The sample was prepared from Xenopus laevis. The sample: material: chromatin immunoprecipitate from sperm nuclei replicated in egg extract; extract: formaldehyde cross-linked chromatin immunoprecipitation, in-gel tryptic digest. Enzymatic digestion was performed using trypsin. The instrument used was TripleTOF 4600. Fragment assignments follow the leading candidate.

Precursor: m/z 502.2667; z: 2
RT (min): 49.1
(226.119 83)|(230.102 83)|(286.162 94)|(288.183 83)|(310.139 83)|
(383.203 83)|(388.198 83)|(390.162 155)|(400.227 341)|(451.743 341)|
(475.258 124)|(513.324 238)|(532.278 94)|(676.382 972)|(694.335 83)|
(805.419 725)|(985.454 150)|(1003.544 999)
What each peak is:
400.227	y_3
513.324	y_4
676.382	y_5
805.419	y_6
451.743	y_7^2
383.203	y_3-NH3
310.139	b_3-H2O
226.119	int PQ
ID: TPEYIPQR
Conf.: very strong
Molecular formula: C45H70N12O14; Matched intensity: 60%; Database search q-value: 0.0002; Protein match: Uncharacterized protein (XELAEV_18044431mg, A0A974H3C9); Position in protein: 62-69